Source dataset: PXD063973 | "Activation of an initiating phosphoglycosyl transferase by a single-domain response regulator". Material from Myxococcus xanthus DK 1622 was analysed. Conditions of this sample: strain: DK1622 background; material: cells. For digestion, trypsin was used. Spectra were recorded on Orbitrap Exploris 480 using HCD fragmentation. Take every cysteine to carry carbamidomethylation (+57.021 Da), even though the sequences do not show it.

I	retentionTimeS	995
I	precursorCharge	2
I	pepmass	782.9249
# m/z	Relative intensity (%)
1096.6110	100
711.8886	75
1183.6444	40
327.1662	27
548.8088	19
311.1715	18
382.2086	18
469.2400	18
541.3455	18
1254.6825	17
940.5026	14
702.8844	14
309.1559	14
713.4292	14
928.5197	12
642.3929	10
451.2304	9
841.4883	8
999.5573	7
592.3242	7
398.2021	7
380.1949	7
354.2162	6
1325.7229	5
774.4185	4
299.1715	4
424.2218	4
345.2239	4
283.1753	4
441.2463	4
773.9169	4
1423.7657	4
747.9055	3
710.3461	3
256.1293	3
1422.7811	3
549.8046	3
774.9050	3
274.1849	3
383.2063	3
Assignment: AAPAASPASQATPVAVR
Estimated confidence: almost certain
Not ruled out: n/a
Molecular formula: C67H113N21O22; Backbone bonds with an ion: 13 of 16; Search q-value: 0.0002; Peptide ends: one end was not made by the enzyme; Residues the ladder does not order: P13-V14, V16-R17
Fragment matches:
| m/z | ion |
|---|---|
| 256.1293 | internal-ASP |
| 274.1849 | y2 |
| 283.1753 | a4 |
| 311.1715 | b4 |
| 327.1662 | internal-PAAS |
| 345.2239 | y3 |
| 354.2162 | a5 |
| 382.2086 | b5 |
| 398.2021 | internal-QATP |
| 424.2218 | internal-PAASP |
| 441.2463 | a6 |
| 451.2304 | b6-H2O |
| 469.2400 | b6 |
| 541.3455 | y5 |
| 548.8088 | y11^2 |
| 592.3242 | y12^2 |
| 642.3929 | y6 |
| 702.8844 | y15-H2O^2 |
| 711.8886 | y15^2 |
| 713.4292 | y7 |
| 773.9169 | parent-H2O^2 |
| 774.4185 | parent-NH3^2 |
| 841.4883 | y8 |
| 928.5197 | y9 |
| 999.5573 | y10 |
| 1096.6110 | y11 |
| 1183.6444 | y12 |
| 1254.6825 | y13 |
| 1325.7229 | y14 |
| 1422.7811 | y15 |